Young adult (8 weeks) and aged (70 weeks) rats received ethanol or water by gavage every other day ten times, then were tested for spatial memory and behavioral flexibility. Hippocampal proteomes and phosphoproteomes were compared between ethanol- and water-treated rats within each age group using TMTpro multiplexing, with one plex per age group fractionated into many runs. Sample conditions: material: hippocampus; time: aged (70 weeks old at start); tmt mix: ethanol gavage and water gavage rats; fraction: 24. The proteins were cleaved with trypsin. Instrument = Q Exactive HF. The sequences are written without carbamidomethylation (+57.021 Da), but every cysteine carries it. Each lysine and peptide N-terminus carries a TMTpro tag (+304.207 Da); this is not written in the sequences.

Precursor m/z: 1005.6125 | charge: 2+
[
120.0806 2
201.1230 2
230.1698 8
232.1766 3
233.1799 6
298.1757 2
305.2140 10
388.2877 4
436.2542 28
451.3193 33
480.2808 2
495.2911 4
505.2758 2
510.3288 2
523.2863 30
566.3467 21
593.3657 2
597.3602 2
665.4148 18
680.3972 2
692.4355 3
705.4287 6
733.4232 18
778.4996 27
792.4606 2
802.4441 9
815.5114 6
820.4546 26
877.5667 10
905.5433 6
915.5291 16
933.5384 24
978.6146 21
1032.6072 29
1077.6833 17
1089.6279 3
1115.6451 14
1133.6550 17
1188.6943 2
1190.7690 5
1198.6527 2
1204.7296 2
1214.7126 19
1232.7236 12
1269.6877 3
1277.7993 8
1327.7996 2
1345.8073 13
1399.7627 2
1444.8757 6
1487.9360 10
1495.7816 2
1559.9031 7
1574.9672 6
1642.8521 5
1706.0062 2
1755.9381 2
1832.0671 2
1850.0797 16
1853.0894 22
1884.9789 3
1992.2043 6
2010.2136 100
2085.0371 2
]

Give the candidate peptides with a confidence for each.
MSPLSIVTVLVDK, probability 0.99

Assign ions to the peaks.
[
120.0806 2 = none
201.1230 2 = internal LS
230.1698 8 = none
232.1766 3 = none
233.1799 6 = none
298.1757 2 = internal SPL
305.2140 10 = tag ion
388.2877 4 = none
436.2542 28 = b(1)
451.3193 33 = y(1)
480.2808 2 = none
495.2911 4 = a(2)
505.2758 2 = b(2)-18
510.3288 2 = internal PLSIV
523.2863 30 = b(2)
566.3467 21 = y(2)
593.3657 2 = none
597.3602 2 = none
665.4148 18 = y(3)
680.3972 2 = none
692.4355 3 = none
705.4287 6 = a(4)
733.4232 18 = b(4)
778.4996 27 = y(4)
792.4606 2 = a(5)
802.4441 9 = b(5)-18
815.5114 6 = none
820.4546 26 = b(5)
877.5667 10 = y(5)
905.5433 6 = a(6)
915.5291 16 = b(6)-18
933.5384 24 = b(6)
978.6146 21 = y(6)
1032.6072 29 = b(7)
1077.6833 17 = y(7)
1089.6279 3 = none
1115.6451 14 = b(8)-18
1133.6550 17 = b(8)
1188.6943 2 = none
1190.7690 5 = y(8)
1198.6527 2 = none
1204.7296 2 = a(9)
1214.7126 19 = b(9)-18
1232.7236 12 = b(9)
1269.6877 3 = none
1277.7993 8 = y(9)
1327.7996 2 = b(10)-18
1345.8073 13 = b(10)
1399.7627 2 = none
1444.8757 6 = b(11)
1487.9360 10 = y(11)
1495.7816 2 = none
1559.9031 7 = b(12)
1574.9672 6 = y(12)
1642.8521 5 = none
1706.0062 2 = none
1755.9381 2 = none
1832.0671 2 = none
1850.0797 16 = none
1853.0894 22 = none
1884.9789 3 = none
1992.2043 6 = none
2010.2136 100 = parent
2085.0371 2 = none
]

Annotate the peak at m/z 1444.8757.
m/z 1444.8757, ion b(11), the first 11 residues (MSPLSIVTVLV), charge 1+.